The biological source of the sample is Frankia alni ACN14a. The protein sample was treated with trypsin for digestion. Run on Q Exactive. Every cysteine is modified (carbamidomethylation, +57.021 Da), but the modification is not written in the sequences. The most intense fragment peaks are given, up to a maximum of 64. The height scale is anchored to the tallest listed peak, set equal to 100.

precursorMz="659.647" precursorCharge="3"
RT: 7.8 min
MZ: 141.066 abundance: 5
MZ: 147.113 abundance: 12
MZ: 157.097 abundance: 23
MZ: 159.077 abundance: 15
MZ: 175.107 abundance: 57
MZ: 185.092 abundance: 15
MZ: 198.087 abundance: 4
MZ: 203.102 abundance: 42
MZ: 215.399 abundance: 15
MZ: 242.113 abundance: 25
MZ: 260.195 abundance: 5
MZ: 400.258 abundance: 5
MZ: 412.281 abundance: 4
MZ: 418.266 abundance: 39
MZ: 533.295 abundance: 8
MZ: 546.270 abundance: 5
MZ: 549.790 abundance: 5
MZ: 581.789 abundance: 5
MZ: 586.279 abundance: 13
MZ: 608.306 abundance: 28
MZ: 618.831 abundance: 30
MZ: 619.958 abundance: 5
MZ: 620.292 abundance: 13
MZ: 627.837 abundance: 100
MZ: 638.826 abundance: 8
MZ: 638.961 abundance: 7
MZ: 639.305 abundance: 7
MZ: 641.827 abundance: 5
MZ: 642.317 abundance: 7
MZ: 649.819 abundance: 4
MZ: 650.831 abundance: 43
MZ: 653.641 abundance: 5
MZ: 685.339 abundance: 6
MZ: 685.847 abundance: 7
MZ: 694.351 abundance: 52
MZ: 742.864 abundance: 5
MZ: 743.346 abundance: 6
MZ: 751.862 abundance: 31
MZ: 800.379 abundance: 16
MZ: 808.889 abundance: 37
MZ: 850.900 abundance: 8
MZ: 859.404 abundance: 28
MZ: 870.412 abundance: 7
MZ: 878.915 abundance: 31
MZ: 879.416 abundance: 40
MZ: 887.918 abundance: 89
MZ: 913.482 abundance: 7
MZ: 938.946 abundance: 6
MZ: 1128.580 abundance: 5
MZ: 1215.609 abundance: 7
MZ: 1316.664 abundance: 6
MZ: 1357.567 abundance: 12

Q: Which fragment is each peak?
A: 147.113 y1 +K, 260.195 y2 +L, 418.266 y4 +GT, 533.295 y5 +N[Deamidated], 913.482 y8 +SHR, 1128.580 y10 +SQ, 1215.609 y11 +S, 608.306 y11 2+, 1316.664 y12 +T, 694.351 y13 2+ +A, 751.862 y14 2+ +D, 808.889 y15 2+ +N, 859.404 y16 2+ +T, 887.918 y17 2+ +G, 203.102 b2 +TT, 400.258 y4-H2O, 649.819 y12-H2O 2+, 685.339 y13-H2O 2+, 742.864 y14-H2O 2+, 743.346 y14-NH3 2+, 800.379 y15-NH3 2+, 850.900 y16-NH3 2+, 878.915 y17-H2O 2+, 879.416 y17-NH3 2+, 185.092 b2-H2O, 242.113 b3-H2O, 175.107 a2, 653.641 precursor-H2O 3+, 141.066 TG-H2O internal, 159.077 TG internal

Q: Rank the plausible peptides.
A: TTGTNDATSSQSHRN[Deamidated]GTLK
How sure: near certain, 98%
Could also be: none

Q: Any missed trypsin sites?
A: The missed-cleavage count is 1, with no cut after R14.